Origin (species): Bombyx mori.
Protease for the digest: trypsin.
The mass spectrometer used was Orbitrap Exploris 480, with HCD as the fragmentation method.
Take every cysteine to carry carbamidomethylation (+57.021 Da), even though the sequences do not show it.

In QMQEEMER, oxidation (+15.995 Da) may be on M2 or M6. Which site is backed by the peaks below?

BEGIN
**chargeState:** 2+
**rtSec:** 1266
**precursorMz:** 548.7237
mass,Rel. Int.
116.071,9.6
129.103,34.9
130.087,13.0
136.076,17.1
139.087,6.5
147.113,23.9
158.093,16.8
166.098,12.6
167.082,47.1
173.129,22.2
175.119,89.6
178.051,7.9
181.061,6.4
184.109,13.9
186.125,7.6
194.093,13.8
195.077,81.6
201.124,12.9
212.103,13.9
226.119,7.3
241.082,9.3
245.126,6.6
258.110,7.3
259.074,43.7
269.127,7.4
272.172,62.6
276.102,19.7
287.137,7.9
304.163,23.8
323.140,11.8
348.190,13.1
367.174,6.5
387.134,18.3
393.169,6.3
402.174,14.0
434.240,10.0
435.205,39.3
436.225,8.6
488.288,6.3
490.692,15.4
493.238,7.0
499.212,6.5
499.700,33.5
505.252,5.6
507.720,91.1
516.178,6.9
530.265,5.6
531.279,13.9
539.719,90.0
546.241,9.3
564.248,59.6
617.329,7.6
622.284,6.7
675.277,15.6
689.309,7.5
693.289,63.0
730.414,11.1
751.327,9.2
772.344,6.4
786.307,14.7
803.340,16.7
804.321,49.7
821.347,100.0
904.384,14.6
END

The peptide is QM(ox)QEEMER; the site is M2. Modification at M2 explains y4 at 564.248, y5 at 693.289 and y6 at 821.347; modification at M6 does not.

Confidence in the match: almost certain
Interpreted peaks: y1-NH3 at 158.093, y1 at 175.119, b2-CH4SO at 212.103, int. QE at 258.110, b2-NH3 at 259.074, b2 at 276.102, y2-NH3 at 287.137, y2 at 304.163, b3-NH3 at 387.134, y6-H2O^2 at 402.174, y3 at 435.205, b4-NH3 at 516.178, precursor-H2O^2 at 539.719, y4-H2O at 546.241, y4 at 564.248, y5-H2O at 675.277, y5 at 693.289, y6-H2O at 803.340, y6-NH3 at 804.321, y6 at 821.347, y7-CH4SO at 904.384